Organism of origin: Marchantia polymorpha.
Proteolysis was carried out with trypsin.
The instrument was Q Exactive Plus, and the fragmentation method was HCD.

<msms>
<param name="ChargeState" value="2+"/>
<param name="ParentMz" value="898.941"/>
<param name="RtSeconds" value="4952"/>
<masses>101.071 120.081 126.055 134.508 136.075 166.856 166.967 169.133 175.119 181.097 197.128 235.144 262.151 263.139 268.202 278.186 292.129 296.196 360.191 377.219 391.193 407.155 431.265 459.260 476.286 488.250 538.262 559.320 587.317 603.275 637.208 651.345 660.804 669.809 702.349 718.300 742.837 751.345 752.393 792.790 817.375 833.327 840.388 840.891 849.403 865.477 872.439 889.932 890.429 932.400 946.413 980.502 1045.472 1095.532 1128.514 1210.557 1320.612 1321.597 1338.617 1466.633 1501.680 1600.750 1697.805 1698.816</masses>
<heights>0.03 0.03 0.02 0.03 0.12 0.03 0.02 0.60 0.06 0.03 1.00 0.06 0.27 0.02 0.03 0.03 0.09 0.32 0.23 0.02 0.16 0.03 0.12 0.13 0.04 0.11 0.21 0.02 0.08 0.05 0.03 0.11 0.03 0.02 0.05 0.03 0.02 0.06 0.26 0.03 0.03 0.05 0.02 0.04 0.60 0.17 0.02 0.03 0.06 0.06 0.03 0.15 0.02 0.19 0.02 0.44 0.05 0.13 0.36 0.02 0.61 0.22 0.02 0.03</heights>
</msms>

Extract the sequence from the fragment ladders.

The neutral mass of the precursor (m/z 898.941, 2+) is 1795.867 Da.

From a start of water plus a proton (19.018), the y ions read from the C-terminal end:
y1 175.119: +156.101 = R
y2 262.151: +87.032 = S
y3 391.193: +129.042 = E
y4 538.262: +147.069 = F
y5 651.345: +113.083 = L/I
y6 752.393: +101.048 = T
y7 865.477: +113.084 = L/I
y8 980.502: +115.025 = D
y9 1095.532: +115.030 = D
y10 1210.557: +115.025 = D
y11 1338.617: +128.060 = Q
y12 1501.680: +163.063 = Y
y13 1600.750: +99.070 = V
y14 1697.805: +97.055 = P
MH+ exceeds the last y ion by 99.07, corresponding to V

b series from the N-terminal end, starting value H+ (1.007):
b2 197.128: +196.121 = possibly P + V
b3 296.196: +99.068 = V
b4 459.260: +163.064 = Y
b5 587.317: +128.057 = Q
b6 702.349: +115.032 = D
b7 817.375: +115.026 = D
b8 932.400: +115.025 = D

We match the spectrum to VPVYQDDDITLFESR, calculated mass 1795.863 Da. The steps do not tell L from I, so the letters chosen there are not shown by the ladders.

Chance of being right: 0.99
Fragment annotation: 101.071 [immonium Q]; 120.081 [immonium F]; 136.075 [immonium Y]; 169.133 [a2]; 175.119 [y1]; 197.128 [b2]; 235.144 [internal VY-CO]; 262.151 [y2]; 263.139 [internal VY]; 268.202 [a3]; 278.186 [b3-H2O]; 292.129 [internal YQ]; 296.196 [b3]; 360.191 [internal PVY]; 391.193 [y3]; 407.155 [internal YQD]; 431.265 [a4]; 459.260 [b4]; 488.250 [internal PVYQ]; 538.262 [y4]; 559.320 [a5]; 587.317 [b5]; 603.275 [internal PVYQD]; 651.345 [y5]; 660.804 [y11-H2O^2]; 669.809 [y11^2]; 702.349 [b6]; 718.300 [internal PVYQDD]; 742.837 [y12-NH3^2]; 751.345 [y12^2]; 752.393 [y6]; 817.375 [b7]; 840.891 [y14-NH3^2]; 849.403 [y14^2]; 865.477 [y7]; 889.932 [precursor-H2O^2]; 890.429 [precursor-NH3^2]; 932.400 [b8]; 980.502 [y8]; 1095.532 [y9]; 1128.514 [b10-H2O]; 1210.557 [y10]; 1320.612 [y11-H2O]; 1321.597 [y11-NH3]; 1338.617 [y11]; 1501.680 [y12]; 1600.750 [y13]; 1697.805 [y14]; 1698.816 [y14 isotope]